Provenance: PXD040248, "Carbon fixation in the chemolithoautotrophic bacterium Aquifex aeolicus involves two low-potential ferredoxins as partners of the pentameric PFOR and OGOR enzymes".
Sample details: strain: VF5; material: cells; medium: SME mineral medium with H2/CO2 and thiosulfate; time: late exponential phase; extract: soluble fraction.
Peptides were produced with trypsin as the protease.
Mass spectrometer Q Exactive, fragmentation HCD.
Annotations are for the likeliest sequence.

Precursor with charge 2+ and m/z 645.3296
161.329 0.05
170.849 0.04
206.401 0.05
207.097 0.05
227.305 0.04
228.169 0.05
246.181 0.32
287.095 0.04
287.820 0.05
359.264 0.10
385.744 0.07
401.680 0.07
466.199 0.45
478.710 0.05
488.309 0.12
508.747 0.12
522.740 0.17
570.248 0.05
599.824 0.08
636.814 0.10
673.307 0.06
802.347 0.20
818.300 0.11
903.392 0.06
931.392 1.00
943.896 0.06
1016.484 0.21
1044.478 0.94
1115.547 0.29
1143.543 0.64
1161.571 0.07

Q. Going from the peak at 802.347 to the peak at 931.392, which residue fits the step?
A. With a residue mass of 129.043, glutamate (E) matches the gap of 129.045.

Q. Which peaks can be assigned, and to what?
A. 228.169 y2-H2O | 246.181 y2 | 359.264 y3 | 401.680 b6^2 | 466.199 b7^2 | 488.309 y4 | 522.740 b8^2 | 636.814 prec-NH3^2 | 673.307 b5 | 802.347 b6 | 903.392 a7 | 931.392 b7 | 1016.484 a8 | 1044.478 b8 | 1115.547 a9 | 1143.543 b9

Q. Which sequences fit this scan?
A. IC(+57.02)RNEEELVK (confidence 99%)